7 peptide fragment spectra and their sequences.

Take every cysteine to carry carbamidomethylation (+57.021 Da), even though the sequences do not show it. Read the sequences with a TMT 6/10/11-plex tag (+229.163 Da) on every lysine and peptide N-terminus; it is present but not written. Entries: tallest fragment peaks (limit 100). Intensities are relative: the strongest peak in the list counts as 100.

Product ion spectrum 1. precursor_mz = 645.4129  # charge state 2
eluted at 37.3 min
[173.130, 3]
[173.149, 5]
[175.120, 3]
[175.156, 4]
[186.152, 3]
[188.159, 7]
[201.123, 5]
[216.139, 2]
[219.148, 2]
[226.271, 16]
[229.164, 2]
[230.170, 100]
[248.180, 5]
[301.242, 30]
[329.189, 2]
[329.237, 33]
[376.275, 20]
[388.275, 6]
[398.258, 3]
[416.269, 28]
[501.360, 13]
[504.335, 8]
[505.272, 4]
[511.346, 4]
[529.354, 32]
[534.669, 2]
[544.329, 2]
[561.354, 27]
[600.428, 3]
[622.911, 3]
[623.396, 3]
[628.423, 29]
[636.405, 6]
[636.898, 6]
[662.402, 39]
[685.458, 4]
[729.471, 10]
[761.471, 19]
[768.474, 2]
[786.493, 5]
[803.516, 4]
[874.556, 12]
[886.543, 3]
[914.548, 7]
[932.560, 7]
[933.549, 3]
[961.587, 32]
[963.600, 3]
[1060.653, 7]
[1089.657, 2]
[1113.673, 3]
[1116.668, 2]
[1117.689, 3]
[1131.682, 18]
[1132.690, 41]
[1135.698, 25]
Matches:
* VSLVTGQK | near certain, 99%
Modified residues: only the fixed ones | Bond coverage: 7 of 7 | Neutral mass: 1288.811 Da
Explained peaks: whole tag 230.170, y4 662.402, b1 329.237, y7 961.587, b3 529.354, a1 301.242, b4 628.423, b2 416.269, y3 561.354, y1 376.275, y5 761.471, a3 501.360, y6 874.556, b5 729.471, y2 504.335, b7 914.548, parent-NH3^2 636.898, parent-H2O^2 636.405, a2 388.275, b6 786.493, SL internal 201.123, b3-H2O 511.346, a4 600.428, SL-CO internal 173.130, b2-H2O 398.258, b6-H2O 768.474, y3-NH3 544.329

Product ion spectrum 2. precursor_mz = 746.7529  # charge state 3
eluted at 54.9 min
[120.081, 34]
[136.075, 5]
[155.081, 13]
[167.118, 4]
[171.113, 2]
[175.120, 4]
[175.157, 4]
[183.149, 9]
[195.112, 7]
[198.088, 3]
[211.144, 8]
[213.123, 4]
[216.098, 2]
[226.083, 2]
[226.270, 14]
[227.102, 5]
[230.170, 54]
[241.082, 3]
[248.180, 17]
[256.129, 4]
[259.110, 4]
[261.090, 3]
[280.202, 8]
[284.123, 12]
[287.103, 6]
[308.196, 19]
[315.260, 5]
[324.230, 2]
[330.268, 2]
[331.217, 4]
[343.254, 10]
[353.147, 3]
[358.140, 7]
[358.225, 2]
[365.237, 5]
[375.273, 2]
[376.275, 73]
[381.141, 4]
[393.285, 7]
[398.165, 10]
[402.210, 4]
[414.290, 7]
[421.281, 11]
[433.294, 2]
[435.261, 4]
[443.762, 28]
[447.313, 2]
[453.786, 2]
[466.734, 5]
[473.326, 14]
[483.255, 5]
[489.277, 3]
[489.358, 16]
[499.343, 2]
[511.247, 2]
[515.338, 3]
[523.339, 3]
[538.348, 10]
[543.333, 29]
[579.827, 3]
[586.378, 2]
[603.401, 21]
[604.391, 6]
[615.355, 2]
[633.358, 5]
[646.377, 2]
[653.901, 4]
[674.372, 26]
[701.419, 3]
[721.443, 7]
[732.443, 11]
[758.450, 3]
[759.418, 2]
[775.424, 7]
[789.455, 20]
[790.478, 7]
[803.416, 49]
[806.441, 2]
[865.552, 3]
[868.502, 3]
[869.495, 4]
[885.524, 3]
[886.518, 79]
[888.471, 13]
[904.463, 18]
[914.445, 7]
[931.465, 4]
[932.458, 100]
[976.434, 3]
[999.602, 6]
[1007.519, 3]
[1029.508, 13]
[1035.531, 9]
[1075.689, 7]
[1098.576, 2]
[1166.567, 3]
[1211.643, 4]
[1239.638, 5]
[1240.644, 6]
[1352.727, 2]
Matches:
* LAEMEEPPLLPGENIK | near certain, 99%
Modified residues: only the fixed ones | Bond coverage: 13 of 15 | Neutral mass: 2237.237 Da
Explained peaks: b6 932.458, y6 886.518, y1 376.275, whole tag 230.170, b5 803.416, b3 543.333, y6^2 443.762, b4 674.372, y3 603.401, PPL internal 308.196, y14-NH3^2 904.463, y2 489.358, b7 1029.508, PG internal 155.081, PGE internal 284.123, y4 732.443, PPLL internal 421.281, PGEN internal 398.165, b1 343.254, PL-CO internal 183.149, PL internal 211.144, PP internal 195.112, b6-H2O 914.445, a5 775.424, b2 414.290, b9 isotope 1240.644, y7 999.602, b9 1239.638, a1 315.260, EP internal 227.102, y10^2 653.901, PP-CO internal 167.118, y6-NH3 869.495, a3 515.338, y6-H2O 868.502, EM internal 261.090, a4 646.377, y3-NH3 586.378, PGENI internal 511.247, PLL internal 324.230, b10 1352.727

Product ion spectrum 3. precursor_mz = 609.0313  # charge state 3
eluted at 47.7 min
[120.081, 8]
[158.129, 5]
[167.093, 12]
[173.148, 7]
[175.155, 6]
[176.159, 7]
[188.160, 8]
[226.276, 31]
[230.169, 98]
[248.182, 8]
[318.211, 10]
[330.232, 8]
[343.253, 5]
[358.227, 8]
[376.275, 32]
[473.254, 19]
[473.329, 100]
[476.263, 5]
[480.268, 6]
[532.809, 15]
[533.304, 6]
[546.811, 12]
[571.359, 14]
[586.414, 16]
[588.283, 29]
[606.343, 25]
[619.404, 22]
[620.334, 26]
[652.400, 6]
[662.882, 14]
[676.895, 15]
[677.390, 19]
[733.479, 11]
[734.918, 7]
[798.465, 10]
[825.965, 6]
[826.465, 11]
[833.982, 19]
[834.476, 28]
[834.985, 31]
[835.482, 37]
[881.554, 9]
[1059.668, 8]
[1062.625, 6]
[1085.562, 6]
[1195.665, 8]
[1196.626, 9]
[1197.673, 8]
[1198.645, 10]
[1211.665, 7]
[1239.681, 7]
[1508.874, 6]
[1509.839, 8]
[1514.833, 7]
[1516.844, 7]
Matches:
* QDDKFFLPK | near certain, 99%
Modified residues: only the fixed ones | Bond coverage: 7 of 8 | Neutral mass: 1824.072 Da
Explained peaks: y2 473.329, whole tag 230.169, y1 376.275, b3 588.283, b6^2 620.334, y6^2 619.404, b2 473.254, y3 586.414, b7^2 676.895, b5^2 546.811, y4 733.479, F immonium 120.081, a1 330.232, b1 358.227, b6 1239.681, KFF internal 652.400

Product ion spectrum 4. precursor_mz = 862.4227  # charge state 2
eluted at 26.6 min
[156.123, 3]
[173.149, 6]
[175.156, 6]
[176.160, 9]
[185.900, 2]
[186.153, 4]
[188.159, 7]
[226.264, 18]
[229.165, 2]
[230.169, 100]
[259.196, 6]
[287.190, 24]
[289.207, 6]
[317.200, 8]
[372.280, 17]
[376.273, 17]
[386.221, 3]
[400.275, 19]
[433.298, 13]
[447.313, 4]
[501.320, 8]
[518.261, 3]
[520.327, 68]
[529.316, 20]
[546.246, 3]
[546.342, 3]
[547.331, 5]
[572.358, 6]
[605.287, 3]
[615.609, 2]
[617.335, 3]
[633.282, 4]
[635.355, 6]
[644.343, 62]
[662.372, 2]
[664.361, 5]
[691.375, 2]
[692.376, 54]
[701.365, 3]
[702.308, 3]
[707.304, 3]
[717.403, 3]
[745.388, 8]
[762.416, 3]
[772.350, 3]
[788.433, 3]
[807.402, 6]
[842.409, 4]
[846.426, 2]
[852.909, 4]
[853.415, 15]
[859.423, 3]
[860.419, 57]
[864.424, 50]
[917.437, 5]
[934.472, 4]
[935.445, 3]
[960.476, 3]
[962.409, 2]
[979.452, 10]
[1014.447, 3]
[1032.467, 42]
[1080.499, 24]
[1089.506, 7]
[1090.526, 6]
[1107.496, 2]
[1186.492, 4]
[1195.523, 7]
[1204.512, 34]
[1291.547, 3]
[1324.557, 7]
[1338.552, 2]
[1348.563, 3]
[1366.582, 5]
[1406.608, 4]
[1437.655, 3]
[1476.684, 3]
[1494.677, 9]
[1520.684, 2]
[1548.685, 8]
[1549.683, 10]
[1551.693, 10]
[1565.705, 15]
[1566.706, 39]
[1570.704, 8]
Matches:
* GLEDTDGDGDSGK | near certain, 99%
Modified residues: only the fixed ones | Bond coverage: 12 of 12 | Neutral mass: 1722.831 Da
Explained peaks: whole tag 230.169, y3 520.327, b4 644.343, b6 860.419, y5 692.376, y7 864.424, b8 1032.467, b10 1204.512, b1 287.190, y9 1080.499, b3 529.316, b2 400.275, a2 372.280, y1 376.273, parent-H2O^2 853.415, y2 433.298, y8 979.452, b5 745.388, a3 501.320, y10 1195.523, y11 1324.557, a1 259.196, y6 807.402, y4 635.355, b7 917.437, b6-H2O 842.409, b10-H2O 1186.492, b12 1348.563, b11 1291.547, b8-H2O 1014.447, y12 1437.655

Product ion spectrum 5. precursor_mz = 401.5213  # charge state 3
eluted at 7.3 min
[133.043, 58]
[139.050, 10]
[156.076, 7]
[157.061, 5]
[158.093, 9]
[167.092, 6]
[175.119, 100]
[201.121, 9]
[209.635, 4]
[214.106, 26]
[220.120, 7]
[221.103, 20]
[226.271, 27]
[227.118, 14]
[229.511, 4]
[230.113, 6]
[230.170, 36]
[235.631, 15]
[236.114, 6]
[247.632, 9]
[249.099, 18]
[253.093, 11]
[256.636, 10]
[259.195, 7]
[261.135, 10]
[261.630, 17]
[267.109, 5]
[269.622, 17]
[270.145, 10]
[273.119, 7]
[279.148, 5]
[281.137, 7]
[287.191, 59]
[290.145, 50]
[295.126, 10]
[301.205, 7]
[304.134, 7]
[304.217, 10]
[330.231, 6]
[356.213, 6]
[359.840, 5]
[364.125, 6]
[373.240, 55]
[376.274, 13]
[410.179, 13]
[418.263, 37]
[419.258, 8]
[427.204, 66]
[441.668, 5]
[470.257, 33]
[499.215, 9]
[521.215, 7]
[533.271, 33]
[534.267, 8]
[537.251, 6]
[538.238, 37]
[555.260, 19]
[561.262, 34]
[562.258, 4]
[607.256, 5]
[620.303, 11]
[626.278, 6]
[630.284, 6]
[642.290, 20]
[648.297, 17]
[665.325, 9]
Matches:
* GNCSQHDR | near certain, 99%
Modified residues: only the fixed ones | Bond coverage: 6 of 7 | Neutral mass: 1201.542 Da
Explained peaks: y1 175.119, y3 427.204, b1 287.191, C(cam) immonium 133.043, a2 373.240, y2 290.145, y4-NH3 538.238, whole tag 230.170, b3 561.262, a3 533.271, y3^2 214.106, y5 642.290, y4 555.260, b4 648.297, y4-NH3^2 269.622, y3-NH3 410.179, a4 620.303, HD internal 253.093, y1-NH3 158.093, a1 259.195, y2-NH3 273.119, b4-H2O 630.284, y4-H2O 537.251

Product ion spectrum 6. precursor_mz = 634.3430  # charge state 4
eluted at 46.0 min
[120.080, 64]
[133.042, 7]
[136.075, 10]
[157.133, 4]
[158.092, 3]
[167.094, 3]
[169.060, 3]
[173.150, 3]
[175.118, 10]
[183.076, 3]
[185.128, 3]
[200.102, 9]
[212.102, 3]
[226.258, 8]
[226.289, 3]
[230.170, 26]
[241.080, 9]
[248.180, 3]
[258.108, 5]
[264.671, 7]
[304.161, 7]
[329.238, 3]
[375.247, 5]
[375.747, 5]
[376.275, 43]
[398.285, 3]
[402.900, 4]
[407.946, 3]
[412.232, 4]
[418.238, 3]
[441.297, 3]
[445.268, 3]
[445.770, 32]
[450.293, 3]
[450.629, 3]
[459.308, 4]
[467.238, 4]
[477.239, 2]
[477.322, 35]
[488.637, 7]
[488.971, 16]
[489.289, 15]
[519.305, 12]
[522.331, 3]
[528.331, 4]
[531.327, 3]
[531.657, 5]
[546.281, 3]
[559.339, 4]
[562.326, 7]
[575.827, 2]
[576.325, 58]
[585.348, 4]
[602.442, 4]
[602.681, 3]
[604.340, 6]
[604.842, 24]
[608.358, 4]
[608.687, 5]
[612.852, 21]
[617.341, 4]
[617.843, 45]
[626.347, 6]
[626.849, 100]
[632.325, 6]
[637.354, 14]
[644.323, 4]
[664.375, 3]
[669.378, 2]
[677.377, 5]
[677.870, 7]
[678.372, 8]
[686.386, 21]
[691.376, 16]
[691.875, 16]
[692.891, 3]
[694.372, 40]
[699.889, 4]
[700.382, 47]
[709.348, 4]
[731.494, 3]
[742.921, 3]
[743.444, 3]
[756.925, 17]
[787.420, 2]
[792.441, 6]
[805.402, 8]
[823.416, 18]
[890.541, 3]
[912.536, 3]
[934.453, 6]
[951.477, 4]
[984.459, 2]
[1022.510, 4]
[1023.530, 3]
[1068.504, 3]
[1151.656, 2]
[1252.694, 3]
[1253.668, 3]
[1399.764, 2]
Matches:
* KTSDFNTFLAQEGCTK | near certain, 99%
Modified residues: only the fixed ones | Bond coverage: 12 of 15 | Neutral mass: 2533.343 Da
Explained peaks: b7^2 626.849, F immonium 120.080, b6^2 576.325, b8^2 700.382, b7-H2O^2 617.843, y1 376.275, y4 694.372, y2 477.322, b4^2 445.770, whole tag 230.170, y5 823.416, b9^2 756.925, b8-NH3^2 691.875, b8-H2O^2 691.376, y3 637.354, b5^2 519.305, AQ internal 200.102, y5-H2O 805.402, C(cam) immonium 133.042, y6-NH3 934.453, b10^2 792.441, QE internal 258.108, y6 951.477, y6-H2O^2 467.238, y7 1022.510, LA-CO internal 157.133, y2-H2O 459.308, b4 890.541, b7 1252.694, LA internal 185.128, b8 1399.764

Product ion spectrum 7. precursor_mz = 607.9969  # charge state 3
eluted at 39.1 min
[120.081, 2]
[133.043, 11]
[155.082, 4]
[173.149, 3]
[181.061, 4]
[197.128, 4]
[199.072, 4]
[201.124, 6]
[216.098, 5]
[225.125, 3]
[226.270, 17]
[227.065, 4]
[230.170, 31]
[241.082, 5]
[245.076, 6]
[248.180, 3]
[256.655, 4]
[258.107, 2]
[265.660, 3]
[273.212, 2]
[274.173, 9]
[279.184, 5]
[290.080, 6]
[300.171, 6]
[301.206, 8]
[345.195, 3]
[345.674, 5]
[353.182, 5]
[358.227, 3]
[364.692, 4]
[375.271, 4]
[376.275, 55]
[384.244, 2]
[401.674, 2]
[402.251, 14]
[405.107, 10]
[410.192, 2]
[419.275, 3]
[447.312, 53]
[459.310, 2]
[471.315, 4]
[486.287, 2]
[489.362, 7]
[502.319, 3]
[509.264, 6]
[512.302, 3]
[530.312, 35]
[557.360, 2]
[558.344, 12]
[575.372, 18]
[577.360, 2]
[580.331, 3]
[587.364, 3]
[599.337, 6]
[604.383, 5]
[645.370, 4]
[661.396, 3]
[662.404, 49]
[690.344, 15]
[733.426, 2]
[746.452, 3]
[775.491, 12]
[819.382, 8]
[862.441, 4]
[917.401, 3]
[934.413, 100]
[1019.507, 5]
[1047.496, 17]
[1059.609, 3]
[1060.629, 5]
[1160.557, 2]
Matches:
* ATQCEDLLSQAK | near certain, 99%
Modified residues: only the fixed ones | Bond coverage: 11 of 11 | Neutral mass: 1820.969 Da
Explained peaks: b6 934.413, y1 376.275, y2 447.312, y4 662.404, b3 530.312, whole tag 230.170, y3 575.372, b7 1047.496, b4 690.344, b2 402.251, y3-NH3 558.344, y5 775.491, C(cam) immonium 133.043, CED internal 405.107, b5 819.382, b1 301.206, CE internal 290.080, LS internal 201.124, ED internal 245.076, SQ internal 216.098, a7 1019.507, y4-NH3 645.370, ED-H2O internal 227.065, a3 502.319, b3-H2O 512.302, a1 273.212, b2-H2O 384.244, y3-H2O 557.360

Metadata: Taxonomy: Homo sapiens. Proteolysis: trypsin. MS2 spectra: HCD, acquired on Orbitrap Fusion.